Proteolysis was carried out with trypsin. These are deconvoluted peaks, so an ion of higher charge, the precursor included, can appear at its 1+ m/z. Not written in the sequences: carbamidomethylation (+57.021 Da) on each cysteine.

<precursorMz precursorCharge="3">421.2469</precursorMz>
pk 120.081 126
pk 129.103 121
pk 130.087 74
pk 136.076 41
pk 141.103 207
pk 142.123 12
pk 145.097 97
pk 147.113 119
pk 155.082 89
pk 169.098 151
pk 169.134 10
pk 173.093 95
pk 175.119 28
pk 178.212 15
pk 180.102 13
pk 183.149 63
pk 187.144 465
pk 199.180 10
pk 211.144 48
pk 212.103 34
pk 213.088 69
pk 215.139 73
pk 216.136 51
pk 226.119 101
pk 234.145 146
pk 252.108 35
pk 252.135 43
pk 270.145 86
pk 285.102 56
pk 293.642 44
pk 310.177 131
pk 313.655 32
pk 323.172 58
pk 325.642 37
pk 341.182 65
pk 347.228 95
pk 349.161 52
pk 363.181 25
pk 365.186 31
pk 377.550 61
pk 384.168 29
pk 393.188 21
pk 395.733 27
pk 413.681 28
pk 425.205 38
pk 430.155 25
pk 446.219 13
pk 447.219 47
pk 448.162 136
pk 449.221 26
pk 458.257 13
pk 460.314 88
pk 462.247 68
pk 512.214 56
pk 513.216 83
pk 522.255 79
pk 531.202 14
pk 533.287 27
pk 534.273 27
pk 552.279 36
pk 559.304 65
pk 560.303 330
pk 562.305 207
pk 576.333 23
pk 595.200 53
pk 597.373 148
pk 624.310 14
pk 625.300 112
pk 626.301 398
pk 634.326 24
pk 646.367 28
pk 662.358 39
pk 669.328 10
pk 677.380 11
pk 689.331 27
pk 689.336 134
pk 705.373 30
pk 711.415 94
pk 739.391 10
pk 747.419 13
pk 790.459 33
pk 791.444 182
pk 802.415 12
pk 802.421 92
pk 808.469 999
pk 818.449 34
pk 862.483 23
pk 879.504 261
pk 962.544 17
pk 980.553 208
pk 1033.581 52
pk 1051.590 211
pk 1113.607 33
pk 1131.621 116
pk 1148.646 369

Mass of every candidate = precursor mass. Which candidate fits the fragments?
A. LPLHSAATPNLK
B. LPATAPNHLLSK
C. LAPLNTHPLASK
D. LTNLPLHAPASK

B, that is, LPATAPNHLLSK. Matching the b and y ions to the spectrum gives 6 for A, 14 for B, 5 for C and 4 for D.

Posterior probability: 99%
Ion assignments:
| m/z | ion |
|---|---|
| 129.103 | y1-H2O |
| 130.087 | y1-NH3 |
| 141.103 | int(PA-CO) |
| 145.097 | int(AT-CO) |
| 147.113 | y1 |
| 155.082 | int(AT-H2O) |
| 169.098 | int(PA) |
| 173.093 | int(AT) |
| 183.149 | a2 |
| 211.144 | b2 |
| 212.103 | int(PN) |
| 216.136 | y2-H2O |
| 234.145 | y2 |
| 252.108 | int(NH) |
| 252.135 | int(PAT-H2O) |
| 270.145 | int(PAT) |
| 341.182 | int(PATA) |
| 347.228 | y3 |
| 349.161 | int(PNH) |
| 395.733 | y7-H2O²⁺ |
| 458.257 | b9²⁺ |
| 460.314 | y4 |
| 462.247 | int(PNHL) |
| 552.279 | int(PATAPN) |
| 597.373 | y5 |
| 662.358 | int(PNHLLS) |
| 711.415 | y6 |
| 790.459 | y7-H2O |
| 791.444 | y7-NH3 |
| 802.421 | b8 |
| 808.469 | y7 |
| 862.483 | y8-NH3 |
| 879.504 | y8 |
| 962.544 | y9-H2O |
| 980.553 | y9 |
| 1033.581 | y10-H2O |
| 1051.590 | y10 |
| 1131.621 | y11-NH3 |
| 1148.646 | y11 |